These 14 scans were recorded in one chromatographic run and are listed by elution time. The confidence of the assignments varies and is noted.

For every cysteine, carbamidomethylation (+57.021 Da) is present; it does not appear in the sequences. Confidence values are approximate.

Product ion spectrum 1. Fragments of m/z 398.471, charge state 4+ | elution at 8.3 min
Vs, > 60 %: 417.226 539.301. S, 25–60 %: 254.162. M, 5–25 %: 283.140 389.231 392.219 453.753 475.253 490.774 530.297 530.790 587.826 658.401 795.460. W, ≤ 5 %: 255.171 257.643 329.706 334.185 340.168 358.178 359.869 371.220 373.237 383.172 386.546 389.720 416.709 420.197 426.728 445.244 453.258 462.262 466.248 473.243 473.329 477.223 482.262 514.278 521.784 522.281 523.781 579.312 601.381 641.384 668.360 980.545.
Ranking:
1. RPYPPGQHGQGR(me)VK (0.75)
2. RPYPPGQHGQGRVK(me) (0.10)
Fragment ions for the first candidate:
| m/z | ion |
|---|---|
| 254.162 | b2 |
| 257.643 | b4++ |
| 283.140 | internal-PGQ |
| 329.706 | y6++ |
| 358.178 | internal-PYP |
| 359.869 | y10+++ |
| 389.231 | a3 |
| 389.720 | y7-NH3++ |
| 392.219 | y11+++ |
| 417.226 | b3 |
| 420.197 | internal-PGQH |
| 453.753 | y8-NH3++ |
| 462.262 | y8++ |
| 477.223 | internal-PGQHG |
| 482.262 | b13+++ |
| 490.774 | y9++ |
| 514.278 | b4 |
| 530.790 | y10-NH3++ |
| 539.301 | y10++ |
| 579.312 | y11-NH3++ |
| 587.826 | y11++ |
| 601.381 | y5 |
| 658.401 | y6 |
| 668.360 | b6 |
| 795.460 | y7 |
| 980.545 | y9 |

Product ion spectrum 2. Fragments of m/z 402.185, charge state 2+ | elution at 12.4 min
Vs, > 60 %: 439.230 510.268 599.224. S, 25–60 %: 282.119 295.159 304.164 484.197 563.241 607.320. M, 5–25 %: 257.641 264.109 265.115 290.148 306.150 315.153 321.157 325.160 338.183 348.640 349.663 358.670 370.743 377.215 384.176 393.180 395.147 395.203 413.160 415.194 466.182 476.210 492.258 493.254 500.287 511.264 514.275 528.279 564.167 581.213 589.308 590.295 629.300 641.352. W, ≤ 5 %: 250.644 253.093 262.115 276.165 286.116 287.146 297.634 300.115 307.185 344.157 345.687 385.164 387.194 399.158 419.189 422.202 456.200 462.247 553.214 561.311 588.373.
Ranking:
1. SSDHTTR (0.80)
Fragment ions:
| m/z | ion |
|---|---|
| 257.641 | y4++ |
| 276.165 | y2 |
| 306.150 | y5-H2O++ |
| 315.153 | y5++ |
| 349.663 | y6-H2O++ |
| 358.670 | y6++ |
| 377.215 | y3 |
| 393.180 | p-H2O++ |
| 514.275 | y4 |
| 629.300 | y5 |

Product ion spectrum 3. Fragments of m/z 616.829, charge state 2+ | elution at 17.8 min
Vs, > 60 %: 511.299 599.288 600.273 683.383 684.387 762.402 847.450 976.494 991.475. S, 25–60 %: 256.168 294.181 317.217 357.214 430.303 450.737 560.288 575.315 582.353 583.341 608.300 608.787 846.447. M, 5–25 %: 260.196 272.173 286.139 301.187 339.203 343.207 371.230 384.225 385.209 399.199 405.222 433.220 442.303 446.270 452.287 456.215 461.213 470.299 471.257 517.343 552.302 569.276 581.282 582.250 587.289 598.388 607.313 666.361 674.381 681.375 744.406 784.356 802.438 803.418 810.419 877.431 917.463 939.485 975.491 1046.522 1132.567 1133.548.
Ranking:
1. LKNDPELEFK (0.99)
Formula: C56H89N13O18
Fragment ions:
| m/z | ion |
|---|---|
| 294.181 | y2 |
| 339.203 | b3-NH3 |
| 471.257 | b4 |
| 560.288 | y9++ |
| 762.402 | y6 |
| 877.431 | y7 |
| 939.485 | b8 |
| 991.475 | y8 |

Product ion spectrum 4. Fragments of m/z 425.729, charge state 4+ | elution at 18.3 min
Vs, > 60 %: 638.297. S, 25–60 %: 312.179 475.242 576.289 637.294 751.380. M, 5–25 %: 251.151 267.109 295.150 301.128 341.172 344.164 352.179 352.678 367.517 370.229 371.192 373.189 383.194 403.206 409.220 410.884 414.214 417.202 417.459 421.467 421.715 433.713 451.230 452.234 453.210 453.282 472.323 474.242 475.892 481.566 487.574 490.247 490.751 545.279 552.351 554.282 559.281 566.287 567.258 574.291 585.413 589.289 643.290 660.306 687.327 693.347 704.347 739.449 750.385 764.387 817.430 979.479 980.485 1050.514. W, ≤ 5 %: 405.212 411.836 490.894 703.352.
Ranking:
1. NKPLVPAGSAAFYHAR picked at isotope +1 (0.20)
2. N(deam)KPLVPAGSAAFYHAR (0.10)
Fragment ions for the first candidate:
| m/z | ion |
|---|---|
| 383.194 | y11+++ |
| 453.282 | b4 |
| 490.247 | y9++ |
| 490.751 | y9++ iso1 |
| 552.351 | b5 |
| 574.291 | y11++ |
| 693.347 | y5 |
| 764.387 | y6 |
| 979.479 | y9 |
| 980.485 | y9 iso1 |
| 1050.514 | y10 |

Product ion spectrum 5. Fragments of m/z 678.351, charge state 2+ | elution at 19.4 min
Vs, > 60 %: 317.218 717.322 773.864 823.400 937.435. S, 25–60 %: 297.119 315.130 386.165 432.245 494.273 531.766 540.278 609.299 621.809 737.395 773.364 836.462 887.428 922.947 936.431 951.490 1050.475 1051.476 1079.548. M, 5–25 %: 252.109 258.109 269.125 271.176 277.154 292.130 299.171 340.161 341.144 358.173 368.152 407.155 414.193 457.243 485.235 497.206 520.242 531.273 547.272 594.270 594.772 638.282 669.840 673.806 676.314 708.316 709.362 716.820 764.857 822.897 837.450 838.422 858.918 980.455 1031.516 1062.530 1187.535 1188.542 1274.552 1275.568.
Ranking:
1. LYQDVKDAFTR (0.99)
Formula: C61H94N16O19
Fragment ions:
| m/z | ion |
|---|---|
| 277.154 | b2 |
| 407.155 | internal-YQD |
| 494.273 | y4 |
| 520.242 | b4 |
| 531.273 | y9-H2O++ |
| 531.766 | b9-H2O++ |
| 540.278 | y9++ |
| 609.299 | y5 |
| 621.809 | y10++ |
| 669.840 | p-NH3++ |
| 737.395 | y6 |
| 836.462 | y7 |
| 951.490 | y8 |
| 1062.530 | b9-H2O |
| 1079.548 | y9 |

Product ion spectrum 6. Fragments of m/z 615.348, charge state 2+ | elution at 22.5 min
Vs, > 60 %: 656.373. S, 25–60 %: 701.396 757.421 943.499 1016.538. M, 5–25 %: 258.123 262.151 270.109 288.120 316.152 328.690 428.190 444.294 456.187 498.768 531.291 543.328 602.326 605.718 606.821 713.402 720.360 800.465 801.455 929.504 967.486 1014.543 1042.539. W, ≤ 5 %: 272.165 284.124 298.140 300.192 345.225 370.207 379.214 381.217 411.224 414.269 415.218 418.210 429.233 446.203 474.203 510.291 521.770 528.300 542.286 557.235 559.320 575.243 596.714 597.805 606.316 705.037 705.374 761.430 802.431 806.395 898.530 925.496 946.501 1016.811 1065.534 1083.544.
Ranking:
1. LVSEVVALNER picked at isotope +1 (0.99)
Formula: C53H93N15O18
Fragment ions:
| m/z | ion |
|---|---|
| 298.140 | internal-VSE-H2O |
| 300.192 | b3 |
| 316.152 | internal-VSE |
| 411.224 | b4-H2O |
| 415.218 | internal-VSEV |
| 418.210 | y3 |
| 429.233 | b4 |
| 510.291 | b5-H2O |
| 528.300 | b5 |
| 531.291 | y4 |
| 602.326 | y5 |
| 701.396 | y6 |
| 800.465 | y7 |
| 929.504 | y8 |
| 1016.538 | y9 |

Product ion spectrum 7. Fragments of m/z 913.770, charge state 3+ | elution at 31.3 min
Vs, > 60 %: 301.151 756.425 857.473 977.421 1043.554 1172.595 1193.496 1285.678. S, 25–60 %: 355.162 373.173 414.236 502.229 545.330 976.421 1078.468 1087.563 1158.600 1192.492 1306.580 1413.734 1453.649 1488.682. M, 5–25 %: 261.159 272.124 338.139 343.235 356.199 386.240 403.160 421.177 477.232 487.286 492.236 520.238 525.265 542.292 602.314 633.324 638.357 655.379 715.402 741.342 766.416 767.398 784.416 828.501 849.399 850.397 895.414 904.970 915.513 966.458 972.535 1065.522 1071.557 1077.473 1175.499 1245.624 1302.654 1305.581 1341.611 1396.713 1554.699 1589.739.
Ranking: none found

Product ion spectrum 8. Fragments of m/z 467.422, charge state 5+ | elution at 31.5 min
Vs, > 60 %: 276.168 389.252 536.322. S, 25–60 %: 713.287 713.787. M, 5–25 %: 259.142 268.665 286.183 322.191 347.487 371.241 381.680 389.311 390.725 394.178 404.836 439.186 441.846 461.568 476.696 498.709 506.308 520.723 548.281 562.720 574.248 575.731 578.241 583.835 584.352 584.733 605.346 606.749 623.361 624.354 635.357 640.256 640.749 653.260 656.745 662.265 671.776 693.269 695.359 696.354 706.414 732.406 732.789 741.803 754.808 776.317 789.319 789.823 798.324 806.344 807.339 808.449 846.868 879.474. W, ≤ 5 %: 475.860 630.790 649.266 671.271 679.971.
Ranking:
1. AILAHPEFIEGDYDTSFLTR with a calcium ion in place of two protons (+37.947 Da) (unlocalised) (0.90)
Fragment ions:
| m/z | ion |
|---|---|
| 259.142 | y2-NH3 |
| 268.665 | y4++ |
| 276.168 | y2 |
| 322.191 | internal-LAH |
| 371.241 | y3-H2O |
| 389.252 | y3 |
| 439.186 | y7++ |
| 506.308 | b5 |
| 520.723 | y8++ |
| 536.322 | y4 |
| 578.241 | y9++ |
| 605.346 | y5-H2O |
| 606.749 | y10++ |
| 623.361 | y5 |
| 662.265 | y11-H2O++ |
| 671.271 | y11++ |
| 671.776 | y11++ iso1 |
| 732.406 | b7 |
| 846.868 | b15-H2O++ |
| 879.474 | b8 |

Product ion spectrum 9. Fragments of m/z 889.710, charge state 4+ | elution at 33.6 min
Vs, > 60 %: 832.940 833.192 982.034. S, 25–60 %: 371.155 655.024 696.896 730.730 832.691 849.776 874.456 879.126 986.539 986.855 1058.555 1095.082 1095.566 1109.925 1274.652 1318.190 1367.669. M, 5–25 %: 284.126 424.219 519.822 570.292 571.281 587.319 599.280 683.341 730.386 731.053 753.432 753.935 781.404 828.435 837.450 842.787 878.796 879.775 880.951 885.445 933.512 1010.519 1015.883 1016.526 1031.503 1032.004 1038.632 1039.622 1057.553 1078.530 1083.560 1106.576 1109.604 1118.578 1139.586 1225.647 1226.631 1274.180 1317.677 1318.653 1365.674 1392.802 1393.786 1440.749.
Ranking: no peptide assigned

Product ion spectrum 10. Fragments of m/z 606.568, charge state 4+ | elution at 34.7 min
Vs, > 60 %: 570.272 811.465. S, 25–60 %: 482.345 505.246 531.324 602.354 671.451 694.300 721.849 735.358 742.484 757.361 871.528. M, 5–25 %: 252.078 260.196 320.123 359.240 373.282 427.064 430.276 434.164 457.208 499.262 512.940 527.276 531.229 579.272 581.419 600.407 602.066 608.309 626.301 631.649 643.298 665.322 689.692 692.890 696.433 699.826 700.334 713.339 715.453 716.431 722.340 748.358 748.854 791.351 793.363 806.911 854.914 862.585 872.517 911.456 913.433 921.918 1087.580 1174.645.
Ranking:
1. RVLIVDDVASSGDTLELATALAR + a calcium ion in place of two protons (+37.947 Da) (site open) (0.90)
Fragment ions:
| m/z | ion |
|---|---|
| 359.240 | y3 |
| 430.276 | y4 |
| 482.345 | b4 |
| 531.324 | y5 |
| 581.419 | b5 |
| 602.066 | p-H2O++++ |
| 602.354 | y6 |
| 626.301 | y12-NH3++ |
| 696.433 | b6 |
| 713.339 | y14-NH3++ |
| 715.453 | y7 |
| 721.849 | y14++ |
| 748.358 | y15-H2O++ |
| 748.854 | y15-NH3++ |
| 757.361 | y15++ |
| 806.911 | y16++ |
| 811.465 | b7 |
| 854.914 | b16++ |
| 911.456 | b17++ |
| 921.918 | y18++ |

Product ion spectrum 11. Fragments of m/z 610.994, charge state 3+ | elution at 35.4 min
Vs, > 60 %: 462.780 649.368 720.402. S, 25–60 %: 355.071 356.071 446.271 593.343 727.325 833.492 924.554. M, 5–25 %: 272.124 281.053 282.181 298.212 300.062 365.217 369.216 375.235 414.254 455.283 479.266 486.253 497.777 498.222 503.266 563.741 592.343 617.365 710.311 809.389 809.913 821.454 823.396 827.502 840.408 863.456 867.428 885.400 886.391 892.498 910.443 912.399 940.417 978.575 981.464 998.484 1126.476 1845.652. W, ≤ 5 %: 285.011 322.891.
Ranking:
1. ASPLASNEDLLAGLNFAK (0.90)
Formula: C81H131N21O27
Fragment ions:
| m/z | ion |
|---|---|
| 282.181 | internal-PLA |
| 298.212 | internal-LLA |
| 365.217 | y3 |
| 369.216 | b4 |
| 479.266 | y4 |
| 592.343 | y5 |
| 649.368 | y6 |
| 720.402 | y7 |
| 833.492 | y8 |
| 885.400 | b9 |
| 981.464 | b10-NH3 |
| 998.484 | b10 |

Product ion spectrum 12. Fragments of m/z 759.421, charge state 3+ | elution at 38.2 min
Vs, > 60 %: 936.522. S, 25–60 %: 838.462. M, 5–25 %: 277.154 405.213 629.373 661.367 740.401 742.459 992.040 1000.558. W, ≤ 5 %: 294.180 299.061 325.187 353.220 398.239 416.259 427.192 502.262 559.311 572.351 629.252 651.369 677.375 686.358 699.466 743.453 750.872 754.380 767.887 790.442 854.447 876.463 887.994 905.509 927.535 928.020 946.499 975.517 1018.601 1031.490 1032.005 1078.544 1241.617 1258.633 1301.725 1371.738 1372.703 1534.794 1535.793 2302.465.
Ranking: no confident match

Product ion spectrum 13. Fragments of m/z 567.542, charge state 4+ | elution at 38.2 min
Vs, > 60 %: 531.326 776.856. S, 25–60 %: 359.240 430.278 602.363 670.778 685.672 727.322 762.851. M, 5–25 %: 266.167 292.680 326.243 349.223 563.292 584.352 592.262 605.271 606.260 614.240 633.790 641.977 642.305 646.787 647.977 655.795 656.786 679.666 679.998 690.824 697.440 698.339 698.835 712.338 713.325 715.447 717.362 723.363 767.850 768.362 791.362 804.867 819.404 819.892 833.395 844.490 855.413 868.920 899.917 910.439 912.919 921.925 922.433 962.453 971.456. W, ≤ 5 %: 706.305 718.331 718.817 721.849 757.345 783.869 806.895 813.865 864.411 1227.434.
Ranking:
1. VLIVDDVASSGDTLELATALAR plus a calcium ion in place of two protons (+37.947 Da), site not determined (0.90)
Fragment ions:
| m/z | ion |
|---|---|
| 266.167 | y5++ |
| 292.680 | y6-H2O++ |
| 326.243 | b3 |
| 349.223 | y7-H2O++ |
| 359.240 | y3 |
| 430.278 | y4 |
| 531.326 | y5 |
| 584.352 | y6-H2O |
| 602.363 | y6 |
| 697.440 | y7-H2O |
| 713.325 | y14-NH3++ |
| 715.447 | y7 |
| 721.849 | y14++ |
| 806.895 | y16++ |
| 844.490 | y8 |
| 855.413 | y17-H2O++ |
| 864.411 | y17++ |
| 912.919 | y18-H2O++ |
| 921.925 | y18++ |
| 922.433 | y18++ iso1 |
| 962.453 | y19-H2O++ |
| 971.456 | y19++ |

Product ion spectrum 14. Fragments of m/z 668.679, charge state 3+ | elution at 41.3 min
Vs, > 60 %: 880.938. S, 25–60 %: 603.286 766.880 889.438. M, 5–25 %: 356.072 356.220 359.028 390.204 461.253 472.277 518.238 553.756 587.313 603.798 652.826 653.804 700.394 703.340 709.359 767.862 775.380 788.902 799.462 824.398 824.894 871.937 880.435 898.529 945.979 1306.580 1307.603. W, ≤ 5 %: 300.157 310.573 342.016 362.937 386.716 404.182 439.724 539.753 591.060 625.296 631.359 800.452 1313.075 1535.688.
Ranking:
1. ILEVGQEVEAVVLDIDPK with a calcium ion in place of two protons (+37.947 Da) (unlocalised) (0.90)
Fragment ions:
| m/z | ion |
|---|---|
| 300.157 | internal-VEA |
| 356.220 | b3 |
| 472.277 | y4 |
| 587.313 | y5 |
| 700.394 | y6 |
| 775.380 | y14++ |
| 799.462 | y7 |
| 880.435 | y16-H2O++ |
| 889.438 | y16++ |
| 898.529 | y8 |
| 945.979 | y17++ |

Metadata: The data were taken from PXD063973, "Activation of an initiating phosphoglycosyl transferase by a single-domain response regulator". Origin (species): Myxococcus xanthus DK 1622. Sample details: strain: DK1622 background; material: cells. Proteolytic enzyme: trypsin. Precursors were fragmented using HCD; instrument: Orbitrap Exploris 480.